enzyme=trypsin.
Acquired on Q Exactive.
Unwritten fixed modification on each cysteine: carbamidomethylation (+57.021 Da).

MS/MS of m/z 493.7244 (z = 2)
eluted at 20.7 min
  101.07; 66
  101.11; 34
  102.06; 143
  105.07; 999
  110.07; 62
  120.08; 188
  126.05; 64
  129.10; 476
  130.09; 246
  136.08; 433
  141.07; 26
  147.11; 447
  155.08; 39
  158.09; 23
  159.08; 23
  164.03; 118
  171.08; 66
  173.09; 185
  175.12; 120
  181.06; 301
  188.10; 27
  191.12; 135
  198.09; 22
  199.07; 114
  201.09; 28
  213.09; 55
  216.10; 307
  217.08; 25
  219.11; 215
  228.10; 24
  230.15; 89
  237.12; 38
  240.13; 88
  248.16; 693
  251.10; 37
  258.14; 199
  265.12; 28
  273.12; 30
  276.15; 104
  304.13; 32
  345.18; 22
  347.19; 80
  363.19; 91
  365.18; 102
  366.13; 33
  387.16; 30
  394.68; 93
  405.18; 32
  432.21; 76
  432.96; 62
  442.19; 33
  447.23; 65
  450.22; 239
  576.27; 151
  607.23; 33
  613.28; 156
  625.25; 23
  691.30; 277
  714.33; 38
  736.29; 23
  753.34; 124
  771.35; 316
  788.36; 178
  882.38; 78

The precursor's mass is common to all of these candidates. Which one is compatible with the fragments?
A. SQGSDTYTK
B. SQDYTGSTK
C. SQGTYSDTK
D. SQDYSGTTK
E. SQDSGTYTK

Result: C, SQGTYSDTK. Matched b and y ions by option: 6 for A, 4 for B, 9 for C, 4 for D and 4 for E.

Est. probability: 99%
Annotation:
147.11	y1
248.16	y2
363.19	y3
450.22	y4
613.28	y5
714.33	y6
771.35	y7
216.10	b2
273.12	b3
129.10	y1-H2O
130.09	y1-NH3
230.15	y2-H2O
345.18	y3-H2O
432.21	y4-H2O
753.34	y7-H2O
882.38	y8-NH3
198.09	b2-H2O
199.07	b2-NH3
607.23	b6-NH3
188.10	a2
141.07	internal GT-H2O
159.08	internal GT
217.08	internal DT
237.12	internal TY-CO
251.10	internal YS
265.12	internal TY
366.13	internal YSD
101.07	imm Q
101.11	imm K
136.08	imm Y
Further peaks fit a co-eluting peptide: AEPDESNAR (2+), giving y1 175.12, b2 201.09, y4 447.23, y5 576.27, y6 691.30, y7 788.36